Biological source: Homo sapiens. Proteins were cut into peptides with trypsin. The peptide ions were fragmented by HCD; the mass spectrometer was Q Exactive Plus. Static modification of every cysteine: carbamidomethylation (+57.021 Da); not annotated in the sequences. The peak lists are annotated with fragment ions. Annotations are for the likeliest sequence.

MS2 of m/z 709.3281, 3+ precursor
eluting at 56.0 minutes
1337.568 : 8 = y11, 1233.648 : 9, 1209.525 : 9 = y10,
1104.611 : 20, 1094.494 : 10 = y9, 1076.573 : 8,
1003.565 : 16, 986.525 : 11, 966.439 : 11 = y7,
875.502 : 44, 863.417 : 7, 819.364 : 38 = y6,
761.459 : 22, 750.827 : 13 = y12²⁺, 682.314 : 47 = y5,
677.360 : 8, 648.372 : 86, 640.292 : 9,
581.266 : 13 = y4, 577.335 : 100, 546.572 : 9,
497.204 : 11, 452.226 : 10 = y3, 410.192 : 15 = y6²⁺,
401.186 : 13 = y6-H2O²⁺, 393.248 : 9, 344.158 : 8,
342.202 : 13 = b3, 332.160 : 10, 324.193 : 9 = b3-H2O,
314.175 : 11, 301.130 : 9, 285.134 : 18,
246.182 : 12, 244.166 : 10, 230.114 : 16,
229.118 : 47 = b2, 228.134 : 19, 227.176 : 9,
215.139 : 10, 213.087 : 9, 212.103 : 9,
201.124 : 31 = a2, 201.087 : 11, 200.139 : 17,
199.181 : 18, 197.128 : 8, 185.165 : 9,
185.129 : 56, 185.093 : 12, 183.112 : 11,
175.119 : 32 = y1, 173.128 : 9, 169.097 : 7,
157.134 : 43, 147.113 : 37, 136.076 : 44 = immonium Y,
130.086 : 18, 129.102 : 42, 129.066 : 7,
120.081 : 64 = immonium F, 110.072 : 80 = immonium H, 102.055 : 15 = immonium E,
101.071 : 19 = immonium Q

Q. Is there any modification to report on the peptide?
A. No, none to report.

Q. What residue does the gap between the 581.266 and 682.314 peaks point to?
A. The peaks are 101.048 apart, matching threonine (T) with residue mass 101.048.

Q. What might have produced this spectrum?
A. VELFHYQDGAFHTEYNR
Posterior probability: 99%

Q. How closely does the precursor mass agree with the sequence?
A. Expected m/z 709.3291; deviation -1.4 ppm.

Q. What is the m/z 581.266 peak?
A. m/z 581.266 is labelled y4, which refers to the last 4 residues (EYNR), charge 1+.